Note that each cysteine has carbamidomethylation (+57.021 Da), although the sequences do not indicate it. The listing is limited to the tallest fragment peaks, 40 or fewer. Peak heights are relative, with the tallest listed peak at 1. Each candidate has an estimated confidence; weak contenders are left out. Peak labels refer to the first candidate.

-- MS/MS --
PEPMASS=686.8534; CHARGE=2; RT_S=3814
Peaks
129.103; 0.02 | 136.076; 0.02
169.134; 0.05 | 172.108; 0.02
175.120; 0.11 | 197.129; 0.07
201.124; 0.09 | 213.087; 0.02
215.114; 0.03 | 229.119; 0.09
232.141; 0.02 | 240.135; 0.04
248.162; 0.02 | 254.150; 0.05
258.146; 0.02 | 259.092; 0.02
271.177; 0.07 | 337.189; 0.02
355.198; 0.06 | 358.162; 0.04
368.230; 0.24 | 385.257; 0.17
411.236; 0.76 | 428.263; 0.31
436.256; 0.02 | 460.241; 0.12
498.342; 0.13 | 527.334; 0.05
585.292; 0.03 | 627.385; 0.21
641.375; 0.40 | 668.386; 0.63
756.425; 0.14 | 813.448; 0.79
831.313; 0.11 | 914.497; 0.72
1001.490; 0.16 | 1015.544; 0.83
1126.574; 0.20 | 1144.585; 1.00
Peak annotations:
175.120  y1 +R
385.257  y3 +PL
498.342  y4 +L
627.385  y5 +E
756.425  y6 +E
813.448  y7 +G
914.497  y8 +T
1015.544  y9 +T
1144.585  y10 +E
229.119  b2 +VE
358.162  b3 +E
271.177  y2-NH3
368.230  y3-NH3
1126.574  y10-H2O
201.124  a2
259.092  internal EE
Matches:
1. VEETTGEELPLR (prob. 99%)
Mods: none
Chemical formula: C58H97N15O23
Monoisotopic mass: 1371.6882 Da
Error: +3.0 ppm
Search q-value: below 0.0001
Neutral mass: 1371.692 Da

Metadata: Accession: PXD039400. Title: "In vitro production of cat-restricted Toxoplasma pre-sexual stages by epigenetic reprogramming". Species in the dataset: Homo sapiens and Toxoplasma gondii RH. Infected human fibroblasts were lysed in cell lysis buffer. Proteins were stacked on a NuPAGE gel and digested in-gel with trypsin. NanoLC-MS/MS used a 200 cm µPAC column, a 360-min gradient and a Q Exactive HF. The sample: strain: RH AP2XII-1 mAID / AP2XI-2 mAID; material: infected human foreskin fibroblast cells; genotype: AP2XII-1 and AP2XI-2 conditional double knockdown (auxin-inducible degron); treatment: indole-3-acetic acid (AP2 depletion); time: 48 h; medium: DMEM with 10% fetal bovine serum. The enzyme used for digestion was trypsin. Acquisition was done on Q Exactive HF.